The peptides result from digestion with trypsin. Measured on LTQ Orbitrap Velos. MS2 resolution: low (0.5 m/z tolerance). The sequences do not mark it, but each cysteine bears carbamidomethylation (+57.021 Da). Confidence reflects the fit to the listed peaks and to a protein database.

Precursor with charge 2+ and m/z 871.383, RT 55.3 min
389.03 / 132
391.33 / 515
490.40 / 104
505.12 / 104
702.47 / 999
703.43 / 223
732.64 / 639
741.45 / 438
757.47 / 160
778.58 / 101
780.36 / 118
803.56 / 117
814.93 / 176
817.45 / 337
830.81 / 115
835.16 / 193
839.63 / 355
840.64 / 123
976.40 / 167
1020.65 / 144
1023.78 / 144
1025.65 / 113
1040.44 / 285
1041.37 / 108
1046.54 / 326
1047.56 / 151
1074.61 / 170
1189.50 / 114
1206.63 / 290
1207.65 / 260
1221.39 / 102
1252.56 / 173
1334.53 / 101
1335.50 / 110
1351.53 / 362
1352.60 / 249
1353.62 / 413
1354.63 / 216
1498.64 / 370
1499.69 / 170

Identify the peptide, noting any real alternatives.
FLQM[Oxidation]CNDDPDVFPK
Match probability: 0.99

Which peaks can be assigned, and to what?
702.47: y6; 391.33: y3; 741.45: y12^2; 1353.62: y11; 1498.64: b12; 1351.53: b11; 817.45: y7; 1046.54: y9; 1206.63: y10; 1040.44: b8; 1207.65: y10+i; 1352.60: b11+i; 703.43: y6+i; 1354.63: y11+i; 1252.56: b10; 1499.69: b12+i; 1047.56: y9+i; 1189.50: y10-NH3; 1335.50: y11-H2O; 1041.37: b8+i; 490.40: y4; 1334.53: b11-NH3

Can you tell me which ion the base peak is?
m/z 702.47: y6, the last 6 residues (PDVFPK), charge 1+.

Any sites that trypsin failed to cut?
None present.